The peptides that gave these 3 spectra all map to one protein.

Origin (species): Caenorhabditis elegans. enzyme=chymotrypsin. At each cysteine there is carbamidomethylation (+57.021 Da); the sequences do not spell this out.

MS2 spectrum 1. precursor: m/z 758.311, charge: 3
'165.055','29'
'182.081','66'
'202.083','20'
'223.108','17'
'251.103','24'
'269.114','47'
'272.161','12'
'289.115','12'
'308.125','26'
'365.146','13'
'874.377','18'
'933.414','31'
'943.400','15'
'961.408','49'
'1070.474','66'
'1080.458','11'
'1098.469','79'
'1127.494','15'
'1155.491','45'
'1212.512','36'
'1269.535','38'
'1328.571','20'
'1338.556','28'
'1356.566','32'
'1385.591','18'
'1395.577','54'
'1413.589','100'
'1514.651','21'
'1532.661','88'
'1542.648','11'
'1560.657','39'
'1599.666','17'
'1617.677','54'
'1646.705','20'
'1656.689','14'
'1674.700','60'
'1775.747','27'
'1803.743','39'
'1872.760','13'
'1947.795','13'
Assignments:
182.081  y1
202.083  internal GGS
251.103  y2-18
269.114  y2
289.115  internal GSGS
308.125  y3-18
365.146  y4-18
874.377  b12
933.414  a13
943.400  b13-18
961.408  b13
1070.474  a14
1080.458  b14-18
1098.469  b14
1127.494  a15
1155.491  b15
1212.512  b16
1269.535  b17
1328.571  a18
1338.556  b18-18
1356.566  b18
1385.591  a19
1395.577  b19-18
1413.589  b19
1532.661  a20
1542.648  b20-18
1560.657  b20
1599.666  b21-18
1617.677  b21
1646.705  a22
1656.689  b22-18
1674.700  b22
1775.747  a23
1803.743  b23
1872.760  b24-18
1947.795  b25
Likeliest peptide: GGGSGSRGGSGGSHGGGSGFGGESGGSY, probability 0.99

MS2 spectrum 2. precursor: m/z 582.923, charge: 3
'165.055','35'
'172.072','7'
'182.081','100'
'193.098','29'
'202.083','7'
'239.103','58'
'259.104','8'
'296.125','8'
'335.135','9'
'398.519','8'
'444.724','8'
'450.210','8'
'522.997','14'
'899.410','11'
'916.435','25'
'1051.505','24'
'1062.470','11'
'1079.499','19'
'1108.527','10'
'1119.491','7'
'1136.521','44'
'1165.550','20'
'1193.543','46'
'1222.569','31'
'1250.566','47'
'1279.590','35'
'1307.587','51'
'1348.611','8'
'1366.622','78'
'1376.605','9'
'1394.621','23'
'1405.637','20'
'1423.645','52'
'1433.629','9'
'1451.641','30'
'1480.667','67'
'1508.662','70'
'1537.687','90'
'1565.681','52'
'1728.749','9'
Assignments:
172.072  internal GGG
182.081  y1
202.083  internal GGS
239.103  y2
259.104  internal GGSG
296.125  y3
335.135  y4-18
450.210  b11-17^2
899.410  b11-17
916.435  b11
1051.505  a12
1062.470  b12-17
1079.499  b12
1108.527  a13
1119.491  b13-17
1136.521  b13
1165.550  a14
1193.543  b14
1222.569  a15
1250.566  b15
1279.590  a16
1307.587  b16
1366.622  a17
1376.605  b17-18
1394.621  b17
1423.645  a18
1433.629  b18-18
1451.641  b18
1480.667  a19
1508.662  b19
1537.687  a20
1565.681  b20
Likeliest peptide: GRGSRGGSGGSYGGGGSGGGY, probability 0.99

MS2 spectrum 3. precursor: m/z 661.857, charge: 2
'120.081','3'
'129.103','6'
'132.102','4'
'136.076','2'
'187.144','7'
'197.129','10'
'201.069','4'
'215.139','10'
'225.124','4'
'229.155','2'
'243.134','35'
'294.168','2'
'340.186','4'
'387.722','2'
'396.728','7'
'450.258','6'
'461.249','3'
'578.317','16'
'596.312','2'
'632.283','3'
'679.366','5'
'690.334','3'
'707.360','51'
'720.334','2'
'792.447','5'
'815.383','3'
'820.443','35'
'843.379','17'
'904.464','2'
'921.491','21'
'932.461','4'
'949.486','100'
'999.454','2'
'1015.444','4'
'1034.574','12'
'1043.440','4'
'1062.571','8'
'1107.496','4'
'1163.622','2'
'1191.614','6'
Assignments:
132.102  y1
243.134  y2-18
294.168  b2
450.258  b4
578.317  b5
596.312  b10^2
679.366  a6
690.334  b6-17
707.360  b6
792.447  a7
820.443  b7
921.491  a8
932.461  b8-17
949.486  b8
1034.574  a9
1062.571  b9
1163.622  a10
1191.614  b10
Likeliest peptide: RHGVQELEIEL, probability 0.99

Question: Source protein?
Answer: Keratin, type I cytoskeletal 9 (KRT9, P35527, Homo sapiens).

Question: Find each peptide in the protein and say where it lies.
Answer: RHGVQELEIEL (374-384), GRGSRGGSGGSYGGGGSGGGY (486-506), GGGSGSRGGSGGSHGGGSGFGGESGGSY (573-600).

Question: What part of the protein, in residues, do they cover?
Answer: They cover 60 of 623 residues (10%).